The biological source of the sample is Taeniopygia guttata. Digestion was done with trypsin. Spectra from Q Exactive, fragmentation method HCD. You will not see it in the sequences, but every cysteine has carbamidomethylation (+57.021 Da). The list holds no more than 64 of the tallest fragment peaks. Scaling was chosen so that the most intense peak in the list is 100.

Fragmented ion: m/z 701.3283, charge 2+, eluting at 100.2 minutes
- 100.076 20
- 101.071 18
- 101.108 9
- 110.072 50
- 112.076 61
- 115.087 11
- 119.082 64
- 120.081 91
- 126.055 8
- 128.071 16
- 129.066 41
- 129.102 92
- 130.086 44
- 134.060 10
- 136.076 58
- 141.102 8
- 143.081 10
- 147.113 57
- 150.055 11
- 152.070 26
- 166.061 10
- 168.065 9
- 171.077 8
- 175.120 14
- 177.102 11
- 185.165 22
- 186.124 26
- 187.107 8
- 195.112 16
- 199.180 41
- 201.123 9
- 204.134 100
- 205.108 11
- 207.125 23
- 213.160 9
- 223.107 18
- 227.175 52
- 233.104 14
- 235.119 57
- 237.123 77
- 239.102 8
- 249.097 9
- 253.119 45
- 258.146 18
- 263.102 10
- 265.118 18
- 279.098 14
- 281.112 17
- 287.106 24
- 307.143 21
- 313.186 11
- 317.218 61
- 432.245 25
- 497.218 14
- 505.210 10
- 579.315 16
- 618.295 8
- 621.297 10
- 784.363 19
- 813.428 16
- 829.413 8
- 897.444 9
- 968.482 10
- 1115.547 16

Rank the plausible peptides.
(+42.01)-PM(+15.99)FAIYTNVCK, probability 0.99

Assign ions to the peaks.
imm. K 101.108, a(1) 112.076, imm. F 120.081, y(1)-H2O 129.102, y(1)-NH3 130.086, imm. Y 136.076, y(1) 147.113, b(2)-CH4SO 223.107, b(2) 287.106, y(2) 307.143, b(4) 505.210, b(5) 618.295, y(5) 621.297, y(6) 784.363, y(7) 897.444, y(8) 968.482, y(9) 1115.547

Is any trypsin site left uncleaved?
No site was missed.

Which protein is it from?
Macrophage migration inhibitory factor (B5FYD3), residues 2 to 12 (other genes whose proteins hold it: 3).

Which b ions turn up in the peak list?
b2, b4 and b5.

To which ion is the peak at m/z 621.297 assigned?
The m/z 621.297 peak is y(5), meaning the last 5 residues (TNVCK), charge 1+.